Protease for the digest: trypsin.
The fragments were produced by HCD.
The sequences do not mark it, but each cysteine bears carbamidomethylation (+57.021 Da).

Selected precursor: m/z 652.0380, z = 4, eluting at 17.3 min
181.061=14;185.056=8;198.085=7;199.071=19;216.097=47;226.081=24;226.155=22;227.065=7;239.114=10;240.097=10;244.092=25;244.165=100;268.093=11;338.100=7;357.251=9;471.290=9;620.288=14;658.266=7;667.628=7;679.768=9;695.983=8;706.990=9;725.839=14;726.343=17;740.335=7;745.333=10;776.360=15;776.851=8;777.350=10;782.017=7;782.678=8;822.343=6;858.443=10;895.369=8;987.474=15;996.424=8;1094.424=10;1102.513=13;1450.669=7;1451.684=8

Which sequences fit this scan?
1. NEQDTNNTHTPNHDEYSHNLPK, probability 99%

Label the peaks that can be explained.
216.10	a2
226.08	b2-18
226.16	y2-18
227.07	b2-17
239.11	internal-TH
244.09	b2
244.17	y2
357.25	y3
471.29	y4
620.29	y10^2
706.99	y18^3
725.84	y12^2
726.34	y12^2+i
745.33	y19^3
776.36	y13^2
858.44	y7
987.47	y8
1102.51	y9
1450.67	y12
1451.68	y12+i